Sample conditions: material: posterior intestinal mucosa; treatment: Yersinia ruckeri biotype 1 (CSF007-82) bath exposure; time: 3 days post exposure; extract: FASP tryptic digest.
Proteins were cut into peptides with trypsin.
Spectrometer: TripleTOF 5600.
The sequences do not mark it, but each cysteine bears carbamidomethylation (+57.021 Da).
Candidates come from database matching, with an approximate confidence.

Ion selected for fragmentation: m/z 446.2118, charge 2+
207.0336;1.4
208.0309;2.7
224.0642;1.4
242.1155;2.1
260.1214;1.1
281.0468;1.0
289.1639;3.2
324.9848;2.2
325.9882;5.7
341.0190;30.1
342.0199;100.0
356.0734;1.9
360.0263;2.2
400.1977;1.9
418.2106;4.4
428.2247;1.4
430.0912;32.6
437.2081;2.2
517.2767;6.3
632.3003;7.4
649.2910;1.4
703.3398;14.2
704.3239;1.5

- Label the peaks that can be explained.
  289.1639 → y(3)
418.2106 → y(4)
517.2767 → y(5)
632.3003 → y(6)
703.3398 → y(7)
260.1214 → b(3)
400.1977 → y(4)-H2O
242.1155 → b(3)-H2O
437.2081 → parent-H2O(2+)

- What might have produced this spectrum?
  STADVEGGR
Est. probability: 99%

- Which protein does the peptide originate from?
  Dipeptidyl peptidase 3 (A0A8C7WC43), residues 649 to 657 (shared; other genes: 18).

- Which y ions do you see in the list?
  y3, y4, y5, y6 and y7.